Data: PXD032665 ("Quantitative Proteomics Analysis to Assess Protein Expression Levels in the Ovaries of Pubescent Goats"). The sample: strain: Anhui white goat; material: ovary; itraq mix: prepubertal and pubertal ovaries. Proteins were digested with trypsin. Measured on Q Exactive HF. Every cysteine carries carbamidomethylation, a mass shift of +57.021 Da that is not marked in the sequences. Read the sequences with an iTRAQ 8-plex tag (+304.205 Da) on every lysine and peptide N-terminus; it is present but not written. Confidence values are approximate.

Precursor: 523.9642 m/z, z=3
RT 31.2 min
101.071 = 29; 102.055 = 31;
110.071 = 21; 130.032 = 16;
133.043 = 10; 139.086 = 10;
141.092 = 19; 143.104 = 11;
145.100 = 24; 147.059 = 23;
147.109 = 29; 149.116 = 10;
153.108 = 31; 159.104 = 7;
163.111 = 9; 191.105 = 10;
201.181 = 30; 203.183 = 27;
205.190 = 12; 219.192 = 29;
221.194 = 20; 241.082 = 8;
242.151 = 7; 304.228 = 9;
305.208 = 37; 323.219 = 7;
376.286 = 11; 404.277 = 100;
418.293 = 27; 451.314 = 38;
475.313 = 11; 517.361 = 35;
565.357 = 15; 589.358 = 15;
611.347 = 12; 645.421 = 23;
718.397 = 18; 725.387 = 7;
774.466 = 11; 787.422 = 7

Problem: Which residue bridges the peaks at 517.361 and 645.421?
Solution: The gap is 128.060, which matches glutamine (Q), residue mass 128.059.

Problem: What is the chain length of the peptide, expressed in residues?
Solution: Number of residues: 8.

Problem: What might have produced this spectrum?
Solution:
1. VLQEANCK | confident

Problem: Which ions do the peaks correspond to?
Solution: b1 404.277 | y1 451.314 | b2 517.361 | E immonium 102.055 | Q immonium 101.071 | b3 645.421 | y2 611.347 | a1 376.286 | b4 774.466 | C(cam) immonium 133.043 | y3 725.387

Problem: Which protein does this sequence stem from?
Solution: Coronin (CORO2B, A0A452FSY8), residues 240 to 247; number of other genes with the same peptide: 6.

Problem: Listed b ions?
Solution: b1, b2, b3 and b4.

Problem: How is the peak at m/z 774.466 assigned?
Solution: The peak at m/z 774.466 is b4: the first 4 residues (VLQE), charge 1+.